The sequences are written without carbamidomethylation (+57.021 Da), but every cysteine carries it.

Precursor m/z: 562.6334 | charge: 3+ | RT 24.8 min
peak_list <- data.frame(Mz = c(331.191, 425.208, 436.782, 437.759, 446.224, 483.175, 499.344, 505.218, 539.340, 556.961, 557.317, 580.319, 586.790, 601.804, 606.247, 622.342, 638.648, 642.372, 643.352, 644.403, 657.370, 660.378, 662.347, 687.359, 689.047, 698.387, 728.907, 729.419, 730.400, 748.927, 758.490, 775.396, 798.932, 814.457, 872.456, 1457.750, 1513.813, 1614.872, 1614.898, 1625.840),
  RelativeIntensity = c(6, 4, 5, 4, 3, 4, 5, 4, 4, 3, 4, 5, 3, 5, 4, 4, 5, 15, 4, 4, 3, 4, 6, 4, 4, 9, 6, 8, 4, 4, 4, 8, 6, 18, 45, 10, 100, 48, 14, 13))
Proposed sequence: ATGTLRVDPDDEKLR
Conf.: probable, 90%
Next best: nothing close
Mods: none
Formula: C70H120N22O26
Calculated monoisotopic mass: 1684.8744 Da
Precursor mass error: +2.3 ppm
Cleavages seen: 6 of 14
Observed mass: 1684.878 Da
Labelled peaks: prec-NH3+++ (556.961) | y5-H2O (642.372) | y5-NH3 (643.352) | y5 (660.378) | y12++ (728.907) | y6 (775.396) | y14-H2O++ (798.932) | b8 (814.457) | y7 (872.456) | y13 (1513.813) | y14 (1614.872)

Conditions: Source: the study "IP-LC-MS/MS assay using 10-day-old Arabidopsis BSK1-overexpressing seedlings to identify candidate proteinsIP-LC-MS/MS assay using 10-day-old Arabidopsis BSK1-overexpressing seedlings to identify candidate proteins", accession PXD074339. The sample is from Arabidopsis thaliana. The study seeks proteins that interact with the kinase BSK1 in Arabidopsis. Recorded for this sample: material: seedlings; time: 10 days; extract: anti-GFP immunoprecipitation. Enzyme: trypsin. Mass spectrometer timsTOF Pro, fragmentation CID.